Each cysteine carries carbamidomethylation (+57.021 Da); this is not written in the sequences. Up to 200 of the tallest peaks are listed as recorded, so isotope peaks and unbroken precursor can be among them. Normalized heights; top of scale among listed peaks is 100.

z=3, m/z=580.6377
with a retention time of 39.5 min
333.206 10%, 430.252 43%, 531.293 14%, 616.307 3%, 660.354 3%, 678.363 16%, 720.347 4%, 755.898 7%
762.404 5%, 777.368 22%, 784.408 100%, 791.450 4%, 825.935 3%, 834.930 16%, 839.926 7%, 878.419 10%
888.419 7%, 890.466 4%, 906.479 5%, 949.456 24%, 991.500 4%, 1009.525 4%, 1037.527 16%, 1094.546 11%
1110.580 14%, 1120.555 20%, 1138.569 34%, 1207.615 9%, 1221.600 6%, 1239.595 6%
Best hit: ATGFRPGFDIFTPWK [0.99]
Modified residues: none | Chemical formula: C85H118N20O20 | Mass error: +4.7 ppm | Observed mass: 1738.891 Da | Peptide ends: one end was not made by the enzyme
Peak identities:
  784.408 y13++
  430.252 y3
  949.456 b9
  678.363 y5
  834.930 y14++
  1110.580 y9
  531.293 y4
  1207.615 y10
  755.898 y12++
  906.479 y7
  791.450 y6
  825.935 y14-H2O++
  660.354 y5-H2O

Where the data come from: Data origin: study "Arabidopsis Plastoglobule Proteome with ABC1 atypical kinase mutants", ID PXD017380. The biological source of the sample is Arabidopsis thaliana. Recorded for this sample: strain: Col-0; time: 2.5 weeks growth; medium: soil, 16 hour photoperiod. The proteins were cleaved with trypsin. Tandem mass spectra were obtained on Q Exactive.